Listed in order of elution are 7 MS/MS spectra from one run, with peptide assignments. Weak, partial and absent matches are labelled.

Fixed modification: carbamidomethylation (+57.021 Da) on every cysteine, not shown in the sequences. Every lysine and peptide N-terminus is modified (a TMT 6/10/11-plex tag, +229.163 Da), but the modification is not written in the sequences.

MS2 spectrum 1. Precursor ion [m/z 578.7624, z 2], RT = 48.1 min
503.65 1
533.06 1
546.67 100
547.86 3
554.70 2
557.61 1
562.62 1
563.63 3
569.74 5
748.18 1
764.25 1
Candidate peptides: {"M[Oxidation]EEEMSR": 0.40, "MEEEM[Oxidation]SR": 0.20}
Assigned peaks (first sequence):
569.74  prec-H2O^2+

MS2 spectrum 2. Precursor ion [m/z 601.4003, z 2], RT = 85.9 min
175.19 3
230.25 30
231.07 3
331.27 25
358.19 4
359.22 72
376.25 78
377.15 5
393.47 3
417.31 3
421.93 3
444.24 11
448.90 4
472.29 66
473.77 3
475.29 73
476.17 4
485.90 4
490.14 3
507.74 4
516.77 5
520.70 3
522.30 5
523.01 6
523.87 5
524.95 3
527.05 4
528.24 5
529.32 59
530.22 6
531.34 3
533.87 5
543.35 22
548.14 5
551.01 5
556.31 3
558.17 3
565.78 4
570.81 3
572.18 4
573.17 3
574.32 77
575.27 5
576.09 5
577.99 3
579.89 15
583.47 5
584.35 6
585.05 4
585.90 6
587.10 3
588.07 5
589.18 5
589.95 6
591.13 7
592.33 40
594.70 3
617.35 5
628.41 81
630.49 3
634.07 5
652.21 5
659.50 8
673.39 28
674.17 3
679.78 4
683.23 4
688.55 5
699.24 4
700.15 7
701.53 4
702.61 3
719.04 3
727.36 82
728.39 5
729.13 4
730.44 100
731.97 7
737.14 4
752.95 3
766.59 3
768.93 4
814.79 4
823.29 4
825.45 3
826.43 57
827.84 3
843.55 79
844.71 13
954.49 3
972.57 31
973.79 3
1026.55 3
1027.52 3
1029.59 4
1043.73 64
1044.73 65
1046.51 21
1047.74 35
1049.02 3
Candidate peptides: {"ELGVVVK": 0.99}
Assigned peaks:
331.27  a1
358.19  y1-H2O
359.22  b1
376.25  y1
377.15  y1 M+1
444.24  a2
472.29  b2
475.29  y2
476.17  y2 M+1
529.32  b3
530.22  b3 M+1
574.32  y3
575.27  y3 M+1
592.33  prec-H2O^2+
628.41  b4
673.39  y4
727.36  b5
728.39  b5 M+1
730.44  y5
826.43  b6
843.55  y6
844.71  y6 M+1

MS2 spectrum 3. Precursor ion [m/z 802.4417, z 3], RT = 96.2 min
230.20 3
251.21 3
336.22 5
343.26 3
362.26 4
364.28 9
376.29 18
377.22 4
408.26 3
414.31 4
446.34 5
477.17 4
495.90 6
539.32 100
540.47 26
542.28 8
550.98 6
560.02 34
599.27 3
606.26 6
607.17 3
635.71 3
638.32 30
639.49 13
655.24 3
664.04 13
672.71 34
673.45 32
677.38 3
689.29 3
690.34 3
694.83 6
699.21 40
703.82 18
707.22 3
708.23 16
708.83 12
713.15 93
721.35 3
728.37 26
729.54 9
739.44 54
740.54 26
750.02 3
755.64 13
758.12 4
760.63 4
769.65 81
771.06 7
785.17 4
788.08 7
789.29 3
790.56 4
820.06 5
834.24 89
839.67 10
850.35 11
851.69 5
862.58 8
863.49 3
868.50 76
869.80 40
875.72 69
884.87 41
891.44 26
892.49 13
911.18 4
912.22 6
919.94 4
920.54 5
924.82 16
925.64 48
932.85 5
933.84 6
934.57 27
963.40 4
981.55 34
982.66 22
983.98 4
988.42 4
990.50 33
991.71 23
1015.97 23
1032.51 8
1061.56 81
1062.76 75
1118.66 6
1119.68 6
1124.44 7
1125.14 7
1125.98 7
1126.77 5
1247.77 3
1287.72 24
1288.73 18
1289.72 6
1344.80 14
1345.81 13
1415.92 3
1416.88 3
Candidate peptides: {"LAQGEYVAPEHLETVYK": 0.99}
Assigned peaks:
343.26  b1
376.29  y1
377.22  y1 M+1
414.31  b2
539.32  y2
540.47  y2 M+1
542.28  b3
560.02  y12^3+ or y7^2+
599.27  b4
638.32  y3
639.49  y3 M+1
664.04  y9-H2O^2+
672.71  y9^2+
703.82  b11-H2O^2+
708.23  y10^2+
713.15  b11^2+
728.37  b5
729.54  b5 M+1
739.44  y4
740.54  y4 M+1
758.12  y11^2+
769.65  b12^2+
834.24  b13^2+
839.67  y12^2+
868.50  y5
884.87  b14^2+
891.44  b6
892.49  b6 M+1
981.55  y6
982.66  y6 M+1
990.50  b7
1015.97  b16^2+
1032.51  y16^2+
1061.56  b8
1118.66  y7
1247.77  y8
1287.72  b10
1288.73  b10 M+1
1344.80  y9
1345.81  y9 M+1

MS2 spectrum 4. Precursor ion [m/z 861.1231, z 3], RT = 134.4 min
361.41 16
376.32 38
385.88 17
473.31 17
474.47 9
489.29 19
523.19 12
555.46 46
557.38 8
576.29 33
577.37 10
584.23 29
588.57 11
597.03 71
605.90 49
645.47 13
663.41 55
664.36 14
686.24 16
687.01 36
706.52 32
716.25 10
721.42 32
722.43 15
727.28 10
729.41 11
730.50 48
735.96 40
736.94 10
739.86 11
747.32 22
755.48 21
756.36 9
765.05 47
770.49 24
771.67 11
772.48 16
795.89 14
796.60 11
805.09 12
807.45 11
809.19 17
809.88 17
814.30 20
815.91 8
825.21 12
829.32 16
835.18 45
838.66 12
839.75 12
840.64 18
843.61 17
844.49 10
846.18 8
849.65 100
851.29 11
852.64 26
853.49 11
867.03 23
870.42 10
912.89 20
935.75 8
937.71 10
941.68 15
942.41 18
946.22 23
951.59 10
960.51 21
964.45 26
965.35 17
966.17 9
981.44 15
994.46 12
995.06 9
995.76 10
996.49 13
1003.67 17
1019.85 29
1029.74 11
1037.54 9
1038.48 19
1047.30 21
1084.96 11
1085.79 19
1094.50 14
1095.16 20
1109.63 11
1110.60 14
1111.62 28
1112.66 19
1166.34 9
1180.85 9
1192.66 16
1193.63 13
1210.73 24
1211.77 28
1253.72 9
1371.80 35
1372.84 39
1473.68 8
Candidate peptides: {"LLQHMEQTPYFDWSSLK": 0.99}
Assigned peaks:
361.41  b4^2+
376.32  y1
489.29  y2
555.46  b7^2+
576.29  y3
577.37  y3 M+1
597.03  b8-H2O^2+
605.90  b8^2+
645.47  y4-H2O or b9-H2O^2+
663.41  y4
664.36  y4 M+1
721.42  b4
722.43  b4 M+1
735.96  b10^2+
849.65  y5
852.64  b5
853.49  b5 M+1
867.03  b12^2+
964.45  y6
965.35  y6 M+1
981.44  b6
1003.67  b14^2+
1047.30  b15^2+
1109.63  b7
1111.62  y7
1112.66  y7 M+1
1210.73  b8
1371.80  y9

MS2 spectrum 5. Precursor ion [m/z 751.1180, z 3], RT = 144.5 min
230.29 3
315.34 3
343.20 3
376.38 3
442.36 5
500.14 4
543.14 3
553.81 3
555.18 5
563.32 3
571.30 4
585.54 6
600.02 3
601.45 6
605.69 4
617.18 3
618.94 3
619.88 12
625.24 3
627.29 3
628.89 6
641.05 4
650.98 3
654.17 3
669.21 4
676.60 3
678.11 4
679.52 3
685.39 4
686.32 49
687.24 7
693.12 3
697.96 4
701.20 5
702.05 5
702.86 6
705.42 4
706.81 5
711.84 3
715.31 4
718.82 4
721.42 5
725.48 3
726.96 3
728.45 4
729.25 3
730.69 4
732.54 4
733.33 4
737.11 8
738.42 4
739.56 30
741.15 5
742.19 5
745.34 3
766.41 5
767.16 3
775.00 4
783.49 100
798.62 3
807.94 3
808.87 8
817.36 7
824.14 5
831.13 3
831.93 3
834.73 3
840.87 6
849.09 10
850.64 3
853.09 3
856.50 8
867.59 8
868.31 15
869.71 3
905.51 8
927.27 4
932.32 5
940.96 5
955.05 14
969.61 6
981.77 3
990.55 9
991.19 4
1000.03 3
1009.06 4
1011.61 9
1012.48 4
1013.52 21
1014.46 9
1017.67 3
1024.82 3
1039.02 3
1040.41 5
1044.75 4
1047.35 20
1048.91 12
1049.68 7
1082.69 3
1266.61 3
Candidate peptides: {"LVEDIGLLRPTLFPSVPR": 0.99}
Assigned peaks:
343.20  b1
442.36  b2
571.30  b3
619.88  b9^2+
686.32  b4
687.24  b4 M+1
783.49  y14^2+
849.09  b13^2+
856.50  b6
905.51  y16^2+
955.05  y17^2+
969.61  b7
990.55  b16^2+
1013.52  y9
1014.46  y9 M+1
1082.69  b8

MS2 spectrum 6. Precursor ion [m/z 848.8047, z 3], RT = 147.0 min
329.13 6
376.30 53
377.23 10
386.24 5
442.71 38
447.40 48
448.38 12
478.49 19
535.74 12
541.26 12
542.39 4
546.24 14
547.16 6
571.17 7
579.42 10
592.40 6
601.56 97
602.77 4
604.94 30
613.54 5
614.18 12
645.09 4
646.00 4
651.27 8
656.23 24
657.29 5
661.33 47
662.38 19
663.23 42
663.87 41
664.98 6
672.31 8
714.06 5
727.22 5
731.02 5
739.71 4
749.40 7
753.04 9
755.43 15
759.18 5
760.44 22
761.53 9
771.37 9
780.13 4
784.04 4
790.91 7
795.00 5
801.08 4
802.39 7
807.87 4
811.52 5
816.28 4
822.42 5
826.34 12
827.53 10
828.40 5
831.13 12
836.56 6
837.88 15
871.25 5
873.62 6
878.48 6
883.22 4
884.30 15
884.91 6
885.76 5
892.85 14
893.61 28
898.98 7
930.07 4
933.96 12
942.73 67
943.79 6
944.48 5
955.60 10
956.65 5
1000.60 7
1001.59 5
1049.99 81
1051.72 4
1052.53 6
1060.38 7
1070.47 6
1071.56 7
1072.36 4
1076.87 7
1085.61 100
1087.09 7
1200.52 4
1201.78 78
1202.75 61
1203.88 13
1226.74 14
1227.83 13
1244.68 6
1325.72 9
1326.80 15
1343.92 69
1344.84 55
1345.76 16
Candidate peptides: {"LLEEGLADSSVPCALVDVAK": 0.99}
Assigned peaks:
376.30  y1
377.23  y1 M+1
447.40  y2
448.38  y2 M+1
478.49  b7^2+
546.24  y3
547.16  y3 M+1
601.56  y9^2+
651.27  y10^2+
661.33  y4
662.38  y4 M+1
672.31  b11^2+
760.44  y5
761.53  y5 M+1
771.37  b5
801.08  b13^2+
831.13  y14^2+
836.56  b14^2+
873.62  y6
892.85  b15^2+
942.73  b16^2+
944.48  y7
955.60  b7
956.65  b7 M+1
1049.99  b18^2+
1070.47  b8
1201.78  y9
1202.75  y9 M+1
1226.74  b10-H2O
1227.83  b10-H2O M+1
1244.68  b10
1325.72  b11-H2O
1343.92  b11
1344.84  b11 M+1

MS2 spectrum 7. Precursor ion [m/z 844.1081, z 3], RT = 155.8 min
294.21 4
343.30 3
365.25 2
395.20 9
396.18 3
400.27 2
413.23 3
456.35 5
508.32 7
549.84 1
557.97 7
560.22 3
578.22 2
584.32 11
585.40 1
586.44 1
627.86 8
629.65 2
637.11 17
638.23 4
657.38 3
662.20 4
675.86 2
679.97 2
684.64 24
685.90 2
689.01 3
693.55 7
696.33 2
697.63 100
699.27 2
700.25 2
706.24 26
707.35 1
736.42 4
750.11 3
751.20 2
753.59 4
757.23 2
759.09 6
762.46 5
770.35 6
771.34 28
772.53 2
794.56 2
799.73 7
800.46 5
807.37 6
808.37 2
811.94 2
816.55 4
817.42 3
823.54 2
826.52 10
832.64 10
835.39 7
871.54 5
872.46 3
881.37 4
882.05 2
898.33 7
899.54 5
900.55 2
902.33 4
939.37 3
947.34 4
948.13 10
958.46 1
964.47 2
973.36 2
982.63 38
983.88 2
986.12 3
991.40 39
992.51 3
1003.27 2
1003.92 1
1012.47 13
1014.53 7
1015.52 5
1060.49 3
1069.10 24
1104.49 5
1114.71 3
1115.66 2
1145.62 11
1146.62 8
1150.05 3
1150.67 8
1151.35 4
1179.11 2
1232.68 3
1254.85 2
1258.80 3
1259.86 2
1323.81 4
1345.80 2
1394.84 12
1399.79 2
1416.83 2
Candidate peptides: {"AVSGLLTNEGTLMDYVEIYGR": 0.90}
Assigned peaks:
395.20  y3
396.18  y3 M+1
508.32  y4
627.86  b11-H2O^2+
637.11  b11^2+
657.38  b5
684.64  b12-H2O^2+
693.55  b12^2+
736.42  y6
759.09  b13^2+
816.55  b14^2+
871.54  b7
872.46  b7 M+1
1012.47  b17^2+
1014.53  y8
1015.52  y8 M+1
1114.71  b9
1145.62  y9
1146.62  y9 M+1

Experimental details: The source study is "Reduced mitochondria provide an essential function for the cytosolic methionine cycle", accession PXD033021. The sample was prepared from Paratrimastix pyriformis. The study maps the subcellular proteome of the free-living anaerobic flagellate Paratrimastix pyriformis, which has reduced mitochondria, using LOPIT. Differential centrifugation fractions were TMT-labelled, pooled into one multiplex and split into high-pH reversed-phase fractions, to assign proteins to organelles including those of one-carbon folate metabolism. Recorded for this sample: material: cells; tmt channels: differential centrifugation subcellular fractions (LOPIT). Digestion was done with trypsin. Mass spectrometer Orbitrap Fusion, fragmentation CID. Fragments were measured at unit resolution, so match them within 0.5 m/z.